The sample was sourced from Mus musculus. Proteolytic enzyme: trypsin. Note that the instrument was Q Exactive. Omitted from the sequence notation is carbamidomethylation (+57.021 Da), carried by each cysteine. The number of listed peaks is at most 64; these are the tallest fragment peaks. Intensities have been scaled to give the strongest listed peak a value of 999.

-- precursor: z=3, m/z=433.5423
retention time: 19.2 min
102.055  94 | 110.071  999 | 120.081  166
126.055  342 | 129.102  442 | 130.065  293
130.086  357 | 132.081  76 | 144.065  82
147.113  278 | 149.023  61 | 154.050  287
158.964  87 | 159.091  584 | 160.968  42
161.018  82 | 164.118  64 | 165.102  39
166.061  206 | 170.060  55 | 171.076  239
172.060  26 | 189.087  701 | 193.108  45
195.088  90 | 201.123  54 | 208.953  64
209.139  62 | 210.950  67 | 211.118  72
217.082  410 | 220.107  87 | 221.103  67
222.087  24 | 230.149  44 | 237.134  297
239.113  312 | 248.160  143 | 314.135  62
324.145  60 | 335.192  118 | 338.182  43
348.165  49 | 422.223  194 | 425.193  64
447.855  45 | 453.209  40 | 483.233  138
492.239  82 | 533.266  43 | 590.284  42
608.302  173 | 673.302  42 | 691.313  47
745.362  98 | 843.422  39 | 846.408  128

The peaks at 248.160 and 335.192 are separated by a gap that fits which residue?
Difference 87.032, in line with serine (S) (residue mass 87.032).

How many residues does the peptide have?
A total of 11 residues.

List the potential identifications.
SEVHTHWSSTK
Reliability: firm, 99%
Close rivals: none

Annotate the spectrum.
- imm. E, 102.06
- imm. H, 110.07
- y1-H2O+, 129.10
- y1-NH3+, 130.09
- y1+, 147.11
- a2+, 189.09
- int(VH-CO), 209.14
- int(HT-CO), 211.12
- b2+, 217.08
- int(HT-H2O), 221.10
- y2-H2O+, 230.15
- int(VH), 237.13
- int(HT), 239.11
- y2+, 248.16
- int(HW), 324.15
- y3+, 335.19
- int(VHT), 338.18
- y4+, 422.22
- int(THW), 425.19
- b4+, 453.21
- y8-H2O++, 483.23
- y8++, 492.24
- y5+, 608.30
- b6-H2O+, 673.30
- b6+, 691.31
- y6+, 745.36
- y7+, 846.41

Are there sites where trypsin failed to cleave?
No, none.